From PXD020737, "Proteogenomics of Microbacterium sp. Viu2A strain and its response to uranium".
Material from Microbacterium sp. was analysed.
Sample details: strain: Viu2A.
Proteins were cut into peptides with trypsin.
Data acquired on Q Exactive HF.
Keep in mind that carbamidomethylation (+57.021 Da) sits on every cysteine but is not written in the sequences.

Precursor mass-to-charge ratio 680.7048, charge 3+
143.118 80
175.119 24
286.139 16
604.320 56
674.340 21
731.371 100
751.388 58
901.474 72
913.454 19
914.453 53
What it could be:
- AGLTAAEVAELLGIGVDDVAR (0.90)
Mass error: +1.3 ppm | Intensity explained: 47% | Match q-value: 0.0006 | Protein: DUF3071 domain-containing protein (F6W70_08880, A0AAD3X8H6) | Residues: 63-83 | Measured neutral mass: 2039.093 Da
Labelled peaks:
175.119 → y1+
674.340 → y6+
731.371 → y7+
901.474 → y9+
913.454 → b10+
Another precursor seems to contribute: GIDIDAAVEEIYFGQFPR [z=3] - b3+ 286.139, y5+ 604.320, y6+ 751.388, y7+ 914.453